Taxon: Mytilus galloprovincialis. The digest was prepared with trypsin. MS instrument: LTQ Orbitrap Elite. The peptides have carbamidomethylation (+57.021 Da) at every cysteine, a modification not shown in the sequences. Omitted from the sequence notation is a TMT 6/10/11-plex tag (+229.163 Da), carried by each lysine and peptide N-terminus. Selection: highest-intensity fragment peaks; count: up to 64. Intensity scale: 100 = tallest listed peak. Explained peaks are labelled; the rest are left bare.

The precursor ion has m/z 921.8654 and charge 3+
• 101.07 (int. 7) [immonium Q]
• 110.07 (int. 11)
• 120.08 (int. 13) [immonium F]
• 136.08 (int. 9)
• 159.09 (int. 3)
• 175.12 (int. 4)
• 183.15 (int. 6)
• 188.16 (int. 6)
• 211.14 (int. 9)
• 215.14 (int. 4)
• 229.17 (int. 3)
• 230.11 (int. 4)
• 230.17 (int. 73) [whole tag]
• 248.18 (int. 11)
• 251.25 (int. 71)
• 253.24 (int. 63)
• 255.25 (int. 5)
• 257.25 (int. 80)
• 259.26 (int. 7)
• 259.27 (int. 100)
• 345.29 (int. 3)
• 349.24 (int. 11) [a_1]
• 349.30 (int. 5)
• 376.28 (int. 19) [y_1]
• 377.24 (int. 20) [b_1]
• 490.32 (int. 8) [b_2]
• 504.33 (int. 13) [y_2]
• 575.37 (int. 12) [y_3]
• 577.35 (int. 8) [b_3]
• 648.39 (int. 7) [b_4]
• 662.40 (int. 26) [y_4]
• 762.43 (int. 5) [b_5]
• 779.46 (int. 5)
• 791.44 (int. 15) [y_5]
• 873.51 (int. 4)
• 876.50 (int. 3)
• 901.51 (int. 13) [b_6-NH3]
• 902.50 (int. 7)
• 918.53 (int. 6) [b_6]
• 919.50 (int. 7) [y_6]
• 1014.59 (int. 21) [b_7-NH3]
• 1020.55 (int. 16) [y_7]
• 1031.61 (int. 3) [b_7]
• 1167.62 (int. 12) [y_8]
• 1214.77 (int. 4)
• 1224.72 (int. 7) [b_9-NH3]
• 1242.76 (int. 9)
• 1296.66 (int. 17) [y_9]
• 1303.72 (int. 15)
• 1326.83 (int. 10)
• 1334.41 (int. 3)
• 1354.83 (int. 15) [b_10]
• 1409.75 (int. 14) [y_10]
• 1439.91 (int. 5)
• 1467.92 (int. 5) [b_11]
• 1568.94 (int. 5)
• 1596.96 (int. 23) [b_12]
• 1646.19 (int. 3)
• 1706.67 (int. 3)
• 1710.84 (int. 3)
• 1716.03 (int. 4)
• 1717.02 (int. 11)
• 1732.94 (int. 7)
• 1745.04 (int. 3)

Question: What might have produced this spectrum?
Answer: FISANRLPLIIEFTQESAQK
Est. probability: 99%